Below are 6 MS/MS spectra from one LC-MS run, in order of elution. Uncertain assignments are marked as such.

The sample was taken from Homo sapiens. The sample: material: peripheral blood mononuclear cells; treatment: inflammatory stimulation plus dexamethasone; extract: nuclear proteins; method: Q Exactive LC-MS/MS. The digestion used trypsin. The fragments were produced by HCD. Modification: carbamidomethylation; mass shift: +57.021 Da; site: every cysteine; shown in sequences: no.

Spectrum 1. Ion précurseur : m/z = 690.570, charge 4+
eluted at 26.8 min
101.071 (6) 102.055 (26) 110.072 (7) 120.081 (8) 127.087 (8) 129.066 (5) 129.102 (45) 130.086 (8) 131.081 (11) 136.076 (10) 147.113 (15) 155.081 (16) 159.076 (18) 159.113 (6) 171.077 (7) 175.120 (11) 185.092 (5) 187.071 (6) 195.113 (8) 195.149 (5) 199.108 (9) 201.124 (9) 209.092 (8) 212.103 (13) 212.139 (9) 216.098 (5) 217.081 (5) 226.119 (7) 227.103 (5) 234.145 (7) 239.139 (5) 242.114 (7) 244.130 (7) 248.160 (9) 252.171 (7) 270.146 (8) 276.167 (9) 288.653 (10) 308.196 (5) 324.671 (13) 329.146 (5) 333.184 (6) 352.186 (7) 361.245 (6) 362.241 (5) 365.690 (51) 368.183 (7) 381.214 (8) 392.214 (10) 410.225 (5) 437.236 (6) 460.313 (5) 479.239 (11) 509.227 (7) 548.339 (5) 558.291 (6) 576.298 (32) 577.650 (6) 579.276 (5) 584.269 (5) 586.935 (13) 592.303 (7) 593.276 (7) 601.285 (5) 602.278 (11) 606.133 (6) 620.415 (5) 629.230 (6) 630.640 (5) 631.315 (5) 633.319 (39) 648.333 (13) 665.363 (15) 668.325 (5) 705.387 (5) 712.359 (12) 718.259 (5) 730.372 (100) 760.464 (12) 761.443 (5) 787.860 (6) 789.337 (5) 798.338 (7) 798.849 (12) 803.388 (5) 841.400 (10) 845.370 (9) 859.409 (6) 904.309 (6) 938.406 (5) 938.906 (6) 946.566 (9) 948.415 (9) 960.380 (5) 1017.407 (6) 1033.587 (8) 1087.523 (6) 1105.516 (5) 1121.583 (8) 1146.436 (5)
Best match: [Acetyl]-M[Oxidation]KLEPNLGEDDEDKDLEPGPSGTSK [0.99]
Share of listed intensity explained: 44%
Backbone bonds with an ion: 12 of 24
What each peak is: Imm-E at 102.055; y1-H2O at 129.102; y1-NH3 at 130.086; y1 at 147.113; y2 at 234.145; int. GPS at 242.114; y6++ at 288.653; y8++ at 365.690; y4 at 392.214; y5 at 479.239; y6-H2O at 558.291; y6 at 576.298; b10-H2O++ at 584.269; b10++ at 593.276; y7 at 633.319; y8-H2O at 712.359; y8 at 730.372; y15++ at 787.860; y9-H2O at 841.400; y16++ at 845.370; y9 at 859.409; y18++ at 938.406; y18++ isotope at 938.906; y11 at 1087.523

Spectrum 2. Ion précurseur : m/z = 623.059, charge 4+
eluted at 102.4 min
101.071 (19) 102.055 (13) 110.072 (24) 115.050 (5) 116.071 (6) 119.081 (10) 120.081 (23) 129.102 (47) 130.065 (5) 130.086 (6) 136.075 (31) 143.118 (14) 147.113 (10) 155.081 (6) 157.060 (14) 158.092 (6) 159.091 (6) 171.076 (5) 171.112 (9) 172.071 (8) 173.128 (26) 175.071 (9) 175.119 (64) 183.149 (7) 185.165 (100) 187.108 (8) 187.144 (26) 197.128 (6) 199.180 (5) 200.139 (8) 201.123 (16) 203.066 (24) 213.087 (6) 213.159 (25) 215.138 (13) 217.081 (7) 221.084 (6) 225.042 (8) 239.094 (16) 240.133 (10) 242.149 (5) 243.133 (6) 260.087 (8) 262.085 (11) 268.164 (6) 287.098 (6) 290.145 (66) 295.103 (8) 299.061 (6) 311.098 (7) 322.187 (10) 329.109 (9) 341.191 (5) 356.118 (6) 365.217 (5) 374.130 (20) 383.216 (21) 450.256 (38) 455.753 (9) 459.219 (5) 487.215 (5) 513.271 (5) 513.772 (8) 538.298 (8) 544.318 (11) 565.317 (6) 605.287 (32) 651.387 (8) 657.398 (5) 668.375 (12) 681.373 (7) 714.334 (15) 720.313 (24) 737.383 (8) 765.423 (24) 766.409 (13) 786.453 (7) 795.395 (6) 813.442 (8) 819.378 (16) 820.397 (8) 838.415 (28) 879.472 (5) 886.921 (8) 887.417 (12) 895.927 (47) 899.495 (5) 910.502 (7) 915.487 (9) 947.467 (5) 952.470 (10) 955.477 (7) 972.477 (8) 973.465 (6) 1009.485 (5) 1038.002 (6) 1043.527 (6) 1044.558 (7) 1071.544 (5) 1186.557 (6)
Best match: LVSDGNIN[Deamidated]SDRIQEKVDSIDDR [0.98]
Share of listed intensity explained: 40%
Backbone bonds with an ion: 13 of 21
What each peak is: Imm-Q at 101.071; Imm-E at 102.055; y1-NH3 at 158.092; y1 at 175.119; a2 at 185.165; b2 at 213.159; int. SDG at 260.087; int. DGN at 287.098; y2 at 290.145; int. SDGN at 374.130; y5 at 605.287; y6 at 720.313; y12++ at 737.383; y7 at 819.378; y14++ at 838.415; y15-H2O++ at 886.921; y15-NH3++ at 887.417; y15++ at 895.927; y8 at 947.467; y16++ at 952.470; y17++ at 1009.485; y18++ at 1038.002; y10-H2O at 1186.557

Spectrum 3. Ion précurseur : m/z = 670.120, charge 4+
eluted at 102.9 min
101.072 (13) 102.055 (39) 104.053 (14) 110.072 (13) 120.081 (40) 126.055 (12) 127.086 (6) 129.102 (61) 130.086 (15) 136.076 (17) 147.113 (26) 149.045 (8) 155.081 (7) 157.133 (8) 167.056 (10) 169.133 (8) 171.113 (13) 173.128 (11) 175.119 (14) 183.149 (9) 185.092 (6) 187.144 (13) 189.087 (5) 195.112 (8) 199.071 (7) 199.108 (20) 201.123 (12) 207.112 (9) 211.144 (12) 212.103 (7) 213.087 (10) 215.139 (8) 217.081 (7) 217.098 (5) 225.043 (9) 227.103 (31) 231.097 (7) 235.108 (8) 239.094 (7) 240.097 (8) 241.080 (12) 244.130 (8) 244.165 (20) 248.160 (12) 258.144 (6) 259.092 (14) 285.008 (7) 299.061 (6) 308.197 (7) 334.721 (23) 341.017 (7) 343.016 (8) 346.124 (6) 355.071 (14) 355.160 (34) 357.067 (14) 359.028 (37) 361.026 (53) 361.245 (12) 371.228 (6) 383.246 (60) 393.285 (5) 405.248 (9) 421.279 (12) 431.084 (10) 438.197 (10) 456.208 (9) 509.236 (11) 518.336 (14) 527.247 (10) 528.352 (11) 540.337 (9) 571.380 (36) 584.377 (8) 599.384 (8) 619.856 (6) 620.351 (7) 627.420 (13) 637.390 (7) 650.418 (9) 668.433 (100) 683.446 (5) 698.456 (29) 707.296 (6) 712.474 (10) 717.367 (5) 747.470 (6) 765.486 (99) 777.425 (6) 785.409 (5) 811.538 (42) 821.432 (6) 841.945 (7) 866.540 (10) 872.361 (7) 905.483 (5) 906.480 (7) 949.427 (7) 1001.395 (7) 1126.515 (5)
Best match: KKASLVALPEQTASEEETPPPLLTK [0.99]
Share of listed intensity explained: 50%
Backbone bonds with an ion: 14 of 24
What each peak is: Imm-Q at 101.072; Imm-E at 102.055; b2++ at 129.102; y1-NH3 at 130.086; y1 at 147.113; y2 at 248.160; int. PPL at 308.197; y6++ at 334.721; int. SEE at 346.124; int. PEQ at 355.160; y3 at 361.245; int. ASLV at 371.228; y7++ at 383.246; int. PPPL at 405.248; int. PPLL at 421.279; int. PEQT at 456.208; int. PPPLL at 518.336; int. PEQTA at 527.247; b5 at 528.352; y5 at 571.380; b6 at 627.420; y6-H2O at 650.418; y6 at 668.433; b7 at 698.456; y7-H2O at 747.470; y7 at 765.486; b15++ at 777.425; b8 at 811.538; b16++ at 841.945; y8 at 866.540; b17++ at 906.480

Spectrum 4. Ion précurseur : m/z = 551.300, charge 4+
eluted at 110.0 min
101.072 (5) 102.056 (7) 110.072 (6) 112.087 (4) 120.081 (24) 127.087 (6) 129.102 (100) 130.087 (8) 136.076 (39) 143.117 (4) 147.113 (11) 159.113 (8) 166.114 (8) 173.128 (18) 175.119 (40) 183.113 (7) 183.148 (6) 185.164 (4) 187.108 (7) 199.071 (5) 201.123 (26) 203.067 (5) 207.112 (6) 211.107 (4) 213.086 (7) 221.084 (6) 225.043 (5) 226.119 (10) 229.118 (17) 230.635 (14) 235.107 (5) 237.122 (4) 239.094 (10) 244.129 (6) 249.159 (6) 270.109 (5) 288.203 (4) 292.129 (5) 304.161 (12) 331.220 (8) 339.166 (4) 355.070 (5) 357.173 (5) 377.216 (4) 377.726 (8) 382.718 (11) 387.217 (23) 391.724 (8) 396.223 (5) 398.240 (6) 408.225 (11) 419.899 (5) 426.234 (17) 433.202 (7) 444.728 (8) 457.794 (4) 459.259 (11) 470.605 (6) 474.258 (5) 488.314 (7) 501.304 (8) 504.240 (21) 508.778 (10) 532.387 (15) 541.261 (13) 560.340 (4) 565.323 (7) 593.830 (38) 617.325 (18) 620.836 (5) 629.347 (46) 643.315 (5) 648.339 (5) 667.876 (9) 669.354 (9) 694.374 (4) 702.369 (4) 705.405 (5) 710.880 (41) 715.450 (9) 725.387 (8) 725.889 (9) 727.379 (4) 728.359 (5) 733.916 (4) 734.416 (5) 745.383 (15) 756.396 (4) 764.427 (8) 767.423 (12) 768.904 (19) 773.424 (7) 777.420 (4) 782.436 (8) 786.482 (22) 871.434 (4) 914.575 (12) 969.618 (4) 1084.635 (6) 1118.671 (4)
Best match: [Gln->pyro-Glu]-QSKVDKLYAGLKDLAEERR [0.99]
Share of listed intensity explained: 42%
Backbone bonds with an ion: 14 of 18
What each peak is: Imm-Q at 101.072; Imm-E at 102.056; Imm-R-NH3 at 112.087; Imm-Y at 136.076; y2++ at 166.114; y1 at 175.119; b2 at 199.071; y3++ at 230.635; int. YAG at 292.129; y2 at 331.220; y9+++ at 377.216; b7-H2O++ at 382.718; y6++ at 387.217; b7++ at 391.724; b11+++ at 396.223; a4 at 398.240; b4-H2O at 408.225; y11+++ at 419.899; b4 at 426.234; y7++ at 444.728; y12+++ at 474.258; b9++ at 508.778; b5 at 541.261; y9++ at 565.323; b11++ at 593.830; y11-NH3++ at 620.836; y11++ at 629.347; y5-NH3 at 643.315; b6 at 669.354; y12-NH3++ at 702.369; y12++ at 710.880; y6-NH3 at 756.396; b7-H2O at 764.427; y13++ at 767.423; y6 at 773.424; b7 at 782.436; y7-NH3 at 871.434

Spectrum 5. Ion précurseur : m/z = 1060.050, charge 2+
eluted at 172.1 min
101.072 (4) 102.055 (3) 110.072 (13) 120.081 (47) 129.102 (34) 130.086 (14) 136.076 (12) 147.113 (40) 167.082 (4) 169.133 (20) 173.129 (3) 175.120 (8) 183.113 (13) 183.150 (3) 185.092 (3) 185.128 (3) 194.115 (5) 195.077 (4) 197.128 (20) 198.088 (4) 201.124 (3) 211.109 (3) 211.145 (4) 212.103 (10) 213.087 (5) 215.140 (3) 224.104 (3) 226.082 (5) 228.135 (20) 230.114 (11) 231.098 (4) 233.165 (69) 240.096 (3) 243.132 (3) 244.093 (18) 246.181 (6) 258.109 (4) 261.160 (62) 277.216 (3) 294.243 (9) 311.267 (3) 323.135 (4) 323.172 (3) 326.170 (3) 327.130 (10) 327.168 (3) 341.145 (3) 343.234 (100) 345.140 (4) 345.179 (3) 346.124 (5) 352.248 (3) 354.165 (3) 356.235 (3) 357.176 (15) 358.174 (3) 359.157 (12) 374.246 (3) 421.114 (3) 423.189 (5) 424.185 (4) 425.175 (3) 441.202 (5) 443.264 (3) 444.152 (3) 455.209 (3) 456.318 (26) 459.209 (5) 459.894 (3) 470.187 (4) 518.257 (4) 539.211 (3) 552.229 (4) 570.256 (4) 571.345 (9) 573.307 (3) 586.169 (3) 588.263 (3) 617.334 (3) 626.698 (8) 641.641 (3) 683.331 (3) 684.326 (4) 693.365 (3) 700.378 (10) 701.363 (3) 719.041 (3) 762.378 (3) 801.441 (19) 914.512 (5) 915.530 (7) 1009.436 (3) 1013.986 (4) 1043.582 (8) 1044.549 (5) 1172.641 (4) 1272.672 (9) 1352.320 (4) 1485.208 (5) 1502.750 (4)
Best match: LFLNETQTQEITEDIPVK picked at isotope +1 [0.50] or LFLNETQ[Deamidated]TQEITEDIPVK [0.35]
What each peak is (first sequence): Imm-Q at 101.072; Imm-E at 102.055; Imm-F at 120.081; y1-H2O at 129.102; y1-NH3 at 130.086; y1 at 147.113; int. PV-CO at 169.133; int. IP-CO at 183.150; int. PV at 197.128; int. IP at 211.145; int. TQ-H2O at 212.103; int. ET-H2O at 213.087; int. IT at 215.140; int. NE-H2O at 226.082; int. LN at 228.135; int. TQ at 230.114; int. ET at 231.098; a2 at 233.165; int. QE-H2O at 240.096; int. EI at 243.132; int. NE at 244.093; y2 at 246.181; int. QE at 258.109; b2 at 261.160; int. DIP at 326.170; int. NET-H2O at 327.130; int. ETQ-H2O at 341.145; y3 at 343.234; int. NET at 345.140; int. TED at 346.124; b3-H2O at 356.235; int. LNE at 357.176; int. QTQ at 358.174; int. ETQ at 359.157; b3 at 374.246; y4 at 456.318; int. ITED at 459.209; y5 at 571.345; b5 at 617.334; y6 at 700.378; y7 at 801.441; y8 at 914.512; y11 at 1272.672

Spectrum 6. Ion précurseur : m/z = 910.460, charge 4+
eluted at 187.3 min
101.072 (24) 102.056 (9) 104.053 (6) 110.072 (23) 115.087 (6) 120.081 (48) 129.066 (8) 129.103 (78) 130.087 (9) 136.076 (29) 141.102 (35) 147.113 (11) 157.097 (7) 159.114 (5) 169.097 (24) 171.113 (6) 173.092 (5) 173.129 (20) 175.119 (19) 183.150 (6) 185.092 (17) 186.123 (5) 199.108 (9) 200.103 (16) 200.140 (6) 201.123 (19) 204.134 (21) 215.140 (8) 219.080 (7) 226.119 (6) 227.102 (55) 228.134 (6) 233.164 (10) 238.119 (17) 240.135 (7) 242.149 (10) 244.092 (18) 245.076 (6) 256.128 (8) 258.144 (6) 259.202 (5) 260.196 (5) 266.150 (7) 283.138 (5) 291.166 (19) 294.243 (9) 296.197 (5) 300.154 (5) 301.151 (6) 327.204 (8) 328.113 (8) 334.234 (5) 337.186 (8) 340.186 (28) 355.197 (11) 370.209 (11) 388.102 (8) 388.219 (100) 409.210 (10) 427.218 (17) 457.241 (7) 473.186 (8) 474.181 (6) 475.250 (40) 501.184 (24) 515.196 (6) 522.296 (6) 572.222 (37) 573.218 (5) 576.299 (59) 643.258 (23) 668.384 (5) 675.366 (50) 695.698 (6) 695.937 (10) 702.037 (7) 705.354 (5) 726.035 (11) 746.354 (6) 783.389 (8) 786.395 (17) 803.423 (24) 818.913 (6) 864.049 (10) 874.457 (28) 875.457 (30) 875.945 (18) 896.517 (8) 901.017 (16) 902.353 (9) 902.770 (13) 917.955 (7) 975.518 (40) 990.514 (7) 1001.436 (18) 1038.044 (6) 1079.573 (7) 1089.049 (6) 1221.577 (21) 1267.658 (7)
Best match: APSVANVGSHCDLSLKIPEISIQDMTAQVTSPSGK picked at isotope +1 [0.70] or APSVAN[Deamidated]VGSHCDLSLKIPEISIQDMTAQVTSPSGK [0.15]
What each peak is (first sequence): Imm-Q at 101.072; Imm-E at 102.056; Imm-M at 104.053; Imm-H at 110.072; y1-H2O at 129.103; y1-NH3 at 130.087; a2 at 141.102; y1 at 147.113; int. VG at 157.097; b2 at 169.097; int. VA at 171.113; int. TA at 173.092; int. LS-CO at 173.129; int. PS at 185.092; y2-H2O at 186.123; int. PE-CO at 199.108; int. AQ at 200.103; int. LS at 201.123; y2 at 204.134; int. PE at 227.102; a3 at 228.134; b3-H2O at 238.119; int. SVA-H2O at 240.135; int. IQ at 242.149; int. QD at 244.092; b3 at 256.128; int. SVA at 258.144; int. TAQ-H2O at 283.138; y3 at 291.166; int. TAQ at 301.151; a4 at 327.204; b4-H2O at 337.186; int. IPE at 340.186; b4 at 355.197; y4-H2O at 370.209; y4 at 388.219; int. PEIS at 427.218; y5-H2O at 457.241; y5 at 475.250; y6 at 576.299; y7 at 675.366; b21+++ at 726.035; b15-NH3++ at 746.354; b9 at 783.389; y8-NH3 at 786.395; y8 at 803.423; b16++ at 818.913; y9 at 874.457; b17++ at 875.457; y10 at 975.518; y12 at 1221.577